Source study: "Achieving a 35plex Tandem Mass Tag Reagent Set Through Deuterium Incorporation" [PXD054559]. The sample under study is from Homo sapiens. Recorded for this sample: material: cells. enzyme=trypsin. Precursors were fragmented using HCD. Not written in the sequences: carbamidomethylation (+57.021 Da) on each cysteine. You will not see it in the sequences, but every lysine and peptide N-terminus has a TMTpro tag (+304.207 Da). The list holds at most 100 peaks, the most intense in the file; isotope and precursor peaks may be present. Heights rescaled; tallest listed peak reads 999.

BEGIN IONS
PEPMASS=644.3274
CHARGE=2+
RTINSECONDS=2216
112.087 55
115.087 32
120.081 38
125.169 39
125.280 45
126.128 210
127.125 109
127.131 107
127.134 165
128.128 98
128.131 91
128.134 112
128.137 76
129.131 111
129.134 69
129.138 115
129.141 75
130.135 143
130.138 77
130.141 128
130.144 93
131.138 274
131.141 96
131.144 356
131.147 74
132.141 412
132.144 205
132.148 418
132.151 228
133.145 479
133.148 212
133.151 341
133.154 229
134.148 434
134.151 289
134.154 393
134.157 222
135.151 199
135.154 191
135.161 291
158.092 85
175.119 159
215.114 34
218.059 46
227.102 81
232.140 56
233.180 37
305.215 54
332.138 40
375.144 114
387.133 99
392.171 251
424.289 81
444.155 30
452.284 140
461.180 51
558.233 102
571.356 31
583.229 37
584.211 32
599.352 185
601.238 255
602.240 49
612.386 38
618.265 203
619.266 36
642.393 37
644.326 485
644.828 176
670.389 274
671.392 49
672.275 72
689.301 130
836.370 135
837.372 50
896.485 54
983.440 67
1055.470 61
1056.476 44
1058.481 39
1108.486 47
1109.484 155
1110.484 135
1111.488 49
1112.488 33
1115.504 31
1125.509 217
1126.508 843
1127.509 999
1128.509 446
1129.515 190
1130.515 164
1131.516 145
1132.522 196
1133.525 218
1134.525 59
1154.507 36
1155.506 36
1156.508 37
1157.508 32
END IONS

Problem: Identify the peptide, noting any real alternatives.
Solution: FFAPECGR - 0.99

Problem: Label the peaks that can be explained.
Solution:
* 644.326 = prec++
* 133.145 = tag reporter
* 134.148 = tag reporter
* 132.148 = tag reporter
* 132.141 = tag reporter
* 134.154 = tag reporter
* 131.144 = tag reporter
* 133.151 = tag reporter
* 135.161 = tag reporter
* 134.151 = tag reporter
* 670.389 = b3
* 131.138 = tag reporter
* 601.238 = y5-NH3
* 392.171 = y3
* 133.154 = tag reporter
* 132.151 = tag reporter
* 134.157 = tag reporter
* 133.148 = tag reporter
* 126.128 = tag reporter
* 132.144 = tag reporter
* 618.265 = y5
* 135.151 = tag reporter
* 135.154 = tag reporter
* 599.352 = b2
* 644.828 = prec++ M+1
* 127.134 = tag reporter
* 175.119 = y1
* 130.135 = tag reporter
* 452.284 = b1
* 836.370 = y7
* 689.301 = y6
* 130.141 = tag reporter
* 129.138 = tag reporter
* 375.144 = y3-NH3
* 128.134 = tag reporter
* 129.131 = tag reporter
* 127.125 = tag reporter
* 127.131 = tag reporter
* 387.133 = internal PEC
* 128.128 = tag reporter
* 131.141 = tag reporter
* 130.144 = tag reporter
* 128.131 = tag reporter
* 158.092 = y1-NH3
* 424.289 = a1
* 130.138 = tag reporter
* 128.137 = tag reporter
* 129.141 = tag reporter
* 131.147 = tag reporter
* 672.275 = y6-NH3
* 129.134 = tag reporter
* 232.140 = y2
* 112.087 = imm R-NH3
* 896.485 = b5
* 305.215 = tag ion
* 837.372 = y7 M+1
* 671.392 = b3 M+1
* 602.240 = y5-NH3 M+1
* 120.081 = imm F
* 642.393 = a3
* 619.266 = y5 M+1
* 215.114 = y2-NH3
* 571.356 = a2
* 444.155 = internal PECG